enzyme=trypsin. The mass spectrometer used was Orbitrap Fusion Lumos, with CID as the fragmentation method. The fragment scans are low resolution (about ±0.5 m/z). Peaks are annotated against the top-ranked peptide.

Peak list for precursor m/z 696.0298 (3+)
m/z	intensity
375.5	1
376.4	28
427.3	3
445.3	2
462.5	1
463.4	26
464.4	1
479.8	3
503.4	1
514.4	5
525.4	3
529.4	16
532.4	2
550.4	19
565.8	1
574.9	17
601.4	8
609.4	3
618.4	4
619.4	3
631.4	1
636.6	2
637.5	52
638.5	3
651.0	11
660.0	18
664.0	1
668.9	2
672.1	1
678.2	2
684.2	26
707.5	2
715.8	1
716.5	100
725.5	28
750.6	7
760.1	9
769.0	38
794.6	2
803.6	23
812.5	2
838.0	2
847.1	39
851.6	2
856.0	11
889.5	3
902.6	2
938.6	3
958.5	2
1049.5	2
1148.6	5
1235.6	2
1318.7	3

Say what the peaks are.
463.4  y2
550.4  y3
637.5  y4
750.6  y5
851.6  y6
938.6  y7
503.4  b3
631.4  b4
889.5  b6
1049.5  b7
525.4  b7++
1148.6  b8
574.9  b8++
1235.6  b9
618.4  b9++
725.5  b11++
769.0  b12++
812.5  b13++
856.0  b14++
609.4  b9-H2O++
1318.7  b10-H2O
660.0  b10-H2O++
716.5  b11-H2O++
760.1  b12-H2O++
803.6  b13-H2O++
847.1  b14-H2O++
376.4  y1 or a2
464.4  y2 isotope
638.5  y4 isotope

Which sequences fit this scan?
[+229.1629]-SSVQEEC[+57.0215]VSTISSSK[+229.1629]
Confidence: confident, 99%
Other contenders: n/a

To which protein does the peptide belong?
tRNA methyltransferase 10 homolog C (TRMT10C, Q7L0Y3), residues 72 to 86.